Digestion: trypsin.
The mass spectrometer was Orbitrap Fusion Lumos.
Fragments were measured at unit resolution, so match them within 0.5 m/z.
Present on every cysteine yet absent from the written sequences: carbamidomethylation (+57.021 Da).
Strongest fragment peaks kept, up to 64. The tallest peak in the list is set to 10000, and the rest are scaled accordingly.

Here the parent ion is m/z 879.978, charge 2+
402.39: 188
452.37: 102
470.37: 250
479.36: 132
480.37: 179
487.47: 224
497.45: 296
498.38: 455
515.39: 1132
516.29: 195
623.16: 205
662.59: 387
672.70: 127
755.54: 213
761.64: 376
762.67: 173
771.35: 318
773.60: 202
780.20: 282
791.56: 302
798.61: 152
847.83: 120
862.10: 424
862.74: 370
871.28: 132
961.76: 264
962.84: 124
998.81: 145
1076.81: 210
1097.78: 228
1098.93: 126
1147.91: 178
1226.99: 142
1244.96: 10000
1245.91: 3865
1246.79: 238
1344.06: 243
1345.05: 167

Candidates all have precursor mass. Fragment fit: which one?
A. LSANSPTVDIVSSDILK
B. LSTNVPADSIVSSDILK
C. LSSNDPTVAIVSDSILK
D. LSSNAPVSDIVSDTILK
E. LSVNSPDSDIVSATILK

B
Looking at matched b and y ions, we get 5 for A, 14 for B, 6 for C, 3 for D and 2 for E.

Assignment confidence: very high, 99%
Interpreted peaks: 487.47 a5 | 497.45 b5-H2O | 498.38 b5-NH3 | 515.39 b5 | 516.29 b5 isotope | 623.16 y12^2 | 662.59 y6 | 761.64 y7 | 762.67 y7 isotope | 780.20 y15^2 | 798.61 b8 | 961.76 y9 | 962.84 y9 isotope | 1076.81 y10 | 1097.78 b11 | 1098.93 b11 isotope | 1244.96 y12 | 1245.91 y12 isotope | 1344.06 y13 | 1345.05 y13 isotope